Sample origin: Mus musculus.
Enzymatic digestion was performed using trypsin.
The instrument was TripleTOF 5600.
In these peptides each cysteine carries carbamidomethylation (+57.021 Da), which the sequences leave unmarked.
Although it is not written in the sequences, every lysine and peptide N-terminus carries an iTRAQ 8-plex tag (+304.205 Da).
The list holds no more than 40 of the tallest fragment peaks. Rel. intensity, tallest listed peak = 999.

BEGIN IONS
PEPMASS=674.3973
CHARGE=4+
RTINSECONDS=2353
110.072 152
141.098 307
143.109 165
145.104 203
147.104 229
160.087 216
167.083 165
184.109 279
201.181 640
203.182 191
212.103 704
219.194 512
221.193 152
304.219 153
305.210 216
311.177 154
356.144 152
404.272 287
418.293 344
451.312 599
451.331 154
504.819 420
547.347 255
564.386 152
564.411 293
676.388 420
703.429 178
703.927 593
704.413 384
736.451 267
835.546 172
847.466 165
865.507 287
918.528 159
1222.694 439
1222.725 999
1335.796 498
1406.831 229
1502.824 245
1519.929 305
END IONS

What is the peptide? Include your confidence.
VKGDVDLALPNVEGDLK
Confidence: near certain

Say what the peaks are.
305.210: intact tag; 451.312: y1; 504.819: b4++; 564.411: y2; 703.927: b8++; 736.451: y4; 847.466: y5-H2O; 865.507: y5; 1222.725: b6; 1335.796: b7; 1406.831: b8; 1519.929: b9

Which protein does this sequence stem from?
AHNAK nucleoprotein (Ahnak, E9Q616), residues 4251 to 4267.

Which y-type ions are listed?
y1, y2, y4 and y5.

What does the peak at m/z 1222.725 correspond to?
The peak at m/z 1222.725 is the ion b6, which here means the first 6 residues (VKGDVD), charge 1+.

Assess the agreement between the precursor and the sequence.
That is an error of -4.8 ppm, since the calculated m/z is 674.4006.